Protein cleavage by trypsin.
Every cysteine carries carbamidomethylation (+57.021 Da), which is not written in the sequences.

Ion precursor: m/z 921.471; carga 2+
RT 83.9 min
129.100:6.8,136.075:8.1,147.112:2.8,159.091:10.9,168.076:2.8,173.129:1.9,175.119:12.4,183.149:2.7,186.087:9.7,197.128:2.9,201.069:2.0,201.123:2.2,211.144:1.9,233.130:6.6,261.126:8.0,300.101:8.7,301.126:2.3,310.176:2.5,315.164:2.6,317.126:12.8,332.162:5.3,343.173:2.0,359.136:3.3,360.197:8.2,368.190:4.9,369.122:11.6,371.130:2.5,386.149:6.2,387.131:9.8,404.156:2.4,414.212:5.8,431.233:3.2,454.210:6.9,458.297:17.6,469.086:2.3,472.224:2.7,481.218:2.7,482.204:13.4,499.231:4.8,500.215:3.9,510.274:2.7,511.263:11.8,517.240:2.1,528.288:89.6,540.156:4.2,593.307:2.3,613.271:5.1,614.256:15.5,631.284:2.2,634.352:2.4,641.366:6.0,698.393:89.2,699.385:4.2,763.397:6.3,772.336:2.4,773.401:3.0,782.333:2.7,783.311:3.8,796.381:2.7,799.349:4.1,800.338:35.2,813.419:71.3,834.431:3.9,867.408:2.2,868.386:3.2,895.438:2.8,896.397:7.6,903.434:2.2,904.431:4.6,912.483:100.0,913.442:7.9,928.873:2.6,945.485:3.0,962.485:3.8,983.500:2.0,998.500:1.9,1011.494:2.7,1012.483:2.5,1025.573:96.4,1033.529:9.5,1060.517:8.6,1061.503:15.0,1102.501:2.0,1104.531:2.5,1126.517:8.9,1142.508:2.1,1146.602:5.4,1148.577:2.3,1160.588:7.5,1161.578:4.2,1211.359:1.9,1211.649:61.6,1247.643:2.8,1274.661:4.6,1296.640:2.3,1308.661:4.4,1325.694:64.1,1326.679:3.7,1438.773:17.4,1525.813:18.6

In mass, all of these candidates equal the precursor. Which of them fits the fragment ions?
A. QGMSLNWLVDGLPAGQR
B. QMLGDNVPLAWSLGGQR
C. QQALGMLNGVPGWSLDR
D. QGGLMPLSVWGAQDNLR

A.

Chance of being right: 0.99
Peak annotations:
ion	m/z
Imm-W	159.091
b2-H2O	168.076
internal SL-CO	173.129
y1	175.119
internal LP-CO	183.149
b2	186.087
internal SL	201.123
internal LP	211.144
b3-NH3	300.101
internal NW	301.126
internal SLN	315.164
b3	317.126
internal MSL	332.162
y3-NH3	343.173
y3	360.197
b4-H2O	386.149
b4-NH3	387.131
b4	404.156
y4-NH3	414.212
y4	431.233
b5-H2O	499.231
b5-NH3	500.215
y5-NH3	511.263
b5	517.240
y5	528.288
b6-H2O	613.271
b6-NH3	614.256
b6	631.284
y6	641.366
y7	698.393
y14++	763.397
y8-NH3	796.381
b7-H2O	799.349
b7-NH3	800.338
y8	813.419
y9	912.483
b9-H2O	1011.494
b9-NH3	1012.483
y10	1025.573
b10-H2O	1126.517
y11	1211.649
b12-H2O	1296.640
y12-NH3	1308.661
y12	1325.694
y13	1438.773
y14	1525.813